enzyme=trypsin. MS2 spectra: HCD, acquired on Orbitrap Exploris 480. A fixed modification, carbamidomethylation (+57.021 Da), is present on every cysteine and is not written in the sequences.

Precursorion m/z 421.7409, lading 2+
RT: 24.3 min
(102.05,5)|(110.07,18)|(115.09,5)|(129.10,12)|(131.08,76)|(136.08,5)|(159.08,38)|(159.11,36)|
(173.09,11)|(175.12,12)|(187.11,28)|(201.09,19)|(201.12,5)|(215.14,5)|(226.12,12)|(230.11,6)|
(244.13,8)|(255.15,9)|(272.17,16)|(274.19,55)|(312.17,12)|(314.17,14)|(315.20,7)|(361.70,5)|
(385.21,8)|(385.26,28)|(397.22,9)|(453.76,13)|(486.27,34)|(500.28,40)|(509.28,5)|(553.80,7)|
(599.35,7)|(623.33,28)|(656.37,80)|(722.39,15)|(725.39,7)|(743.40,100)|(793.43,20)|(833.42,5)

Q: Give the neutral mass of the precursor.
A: 841.467 Da, which is the difference m/z − 1.00728 multiplied by 2.

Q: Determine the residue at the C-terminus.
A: Arginine, i.e. R.

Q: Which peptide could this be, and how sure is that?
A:
  VSGVDIPR	99%

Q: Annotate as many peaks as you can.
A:
a2: 159.11
y1: 175.12
b2: 187.11
b3-H2O: 226.12
b3: 244.13
y2-NH3: 255.15
y2: 272.17
GVDI internal: 385.21
y3: 385.26
y4: 500.28
y5: 599.35
y6: 656.37
y7-H2O: 725.39
y7: 743.40
Probable second peptide in the scan: SAAELAVHPDVR (3+), giving b2 159.08, b3 230.11, y2 274.19, y4 486.27, y5 623.33, y6 722.39, y7 793.43